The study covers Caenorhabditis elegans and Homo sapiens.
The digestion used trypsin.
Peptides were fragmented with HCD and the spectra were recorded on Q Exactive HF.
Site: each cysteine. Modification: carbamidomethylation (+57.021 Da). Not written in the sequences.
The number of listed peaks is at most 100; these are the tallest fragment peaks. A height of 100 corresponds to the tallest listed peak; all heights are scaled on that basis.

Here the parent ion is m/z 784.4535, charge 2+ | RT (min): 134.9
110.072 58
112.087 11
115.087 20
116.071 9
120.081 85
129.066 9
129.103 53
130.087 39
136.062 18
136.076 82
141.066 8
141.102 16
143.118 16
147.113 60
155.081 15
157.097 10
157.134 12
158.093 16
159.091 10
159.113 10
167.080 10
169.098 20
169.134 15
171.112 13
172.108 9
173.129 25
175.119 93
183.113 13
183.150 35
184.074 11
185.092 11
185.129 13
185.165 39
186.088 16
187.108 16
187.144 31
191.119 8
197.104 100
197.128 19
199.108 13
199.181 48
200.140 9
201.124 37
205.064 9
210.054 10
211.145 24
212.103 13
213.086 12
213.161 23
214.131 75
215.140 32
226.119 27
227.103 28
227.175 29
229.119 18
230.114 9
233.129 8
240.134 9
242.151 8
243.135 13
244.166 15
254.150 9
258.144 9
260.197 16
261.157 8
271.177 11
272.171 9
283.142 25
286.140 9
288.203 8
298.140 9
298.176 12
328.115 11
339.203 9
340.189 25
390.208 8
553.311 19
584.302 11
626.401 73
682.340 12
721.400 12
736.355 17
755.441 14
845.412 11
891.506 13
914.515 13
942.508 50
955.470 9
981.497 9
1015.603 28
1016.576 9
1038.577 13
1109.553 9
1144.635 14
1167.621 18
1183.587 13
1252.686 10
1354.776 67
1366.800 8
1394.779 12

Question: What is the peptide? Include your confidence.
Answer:
1) GRPLEFLEPQILR (confidence 0.99)

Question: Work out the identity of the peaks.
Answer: 112.087 = imm(R-NH3) | 120.081 = imm(F) | 158.093 = y1-NH3 | 175.119 = y1 | 197.104 = b2-NH3 | 214.131 = b2 | 271.177 = y2-NH3 | 288.203 = y2 | 339.203 = internal PQI | 340.189 = internal PLE | 553.311 = b5 | 626.401 = y5 | 755.441 = y6 | 914.515 = a8 | 942.508 = b8 | 1015.603 = y8 | 1144.635 = y9 | 1167.621 = b10 | 1354.776 = y11

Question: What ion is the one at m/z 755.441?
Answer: Assignment for m/z 755.441: y6, i.e. the last 6 residues (EPQILR), charge 1+.